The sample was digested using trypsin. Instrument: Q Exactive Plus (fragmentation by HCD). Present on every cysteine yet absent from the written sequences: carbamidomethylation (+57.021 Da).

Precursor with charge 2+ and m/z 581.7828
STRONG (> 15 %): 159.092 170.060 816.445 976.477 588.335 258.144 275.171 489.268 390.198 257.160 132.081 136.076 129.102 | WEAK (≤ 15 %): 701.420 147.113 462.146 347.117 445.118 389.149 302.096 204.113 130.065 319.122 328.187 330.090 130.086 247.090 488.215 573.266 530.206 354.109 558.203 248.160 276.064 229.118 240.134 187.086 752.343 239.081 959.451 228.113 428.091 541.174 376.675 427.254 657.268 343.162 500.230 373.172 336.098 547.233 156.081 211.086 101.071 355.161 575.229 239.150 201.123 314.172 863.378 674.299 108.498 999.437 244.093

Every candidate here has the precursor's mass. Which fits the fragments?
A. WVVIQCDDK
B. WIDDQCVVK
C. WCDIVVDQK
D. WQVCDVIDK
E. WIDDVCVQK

It is C, WCDIVVDQK.

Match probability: 0.99
Fragment ions: imm. Q = 101.071 | y1-H2O = 129.102 | y1-NH3 = 130.086 | y1 = 147.113 | imm. W = 159.092 | int. DI-CO = 201.123 | int. DI = 229.118 | int. DQ = 244.093 | y2-H2O = 257.160 | y2-NH3 = 258.144 | y2 = 275.171 | int. CD = 276.064 | int. VVD = 314.172 | a2 = 319.122 | int. DIV = 328.187 | int. VDQ = 343.162 | b2 = 347.117 | y3-NH3 = 373.172 | int. CDI = 389.149 | y3 = 390.198 | int. DIVV = 427.254 | b3 = 462.146 | int. CDIV = 488.215 | y4 = 489.268 | a4 = 547.233 | precursor-NH3²⁺ = 573.266 | b4 = 575.229 | y5 = 588.335 | b5 = 674.299 | y6 = 701.420 | y7 = 816.445 | y8-NH3 = 959.451 | y8 = 976.477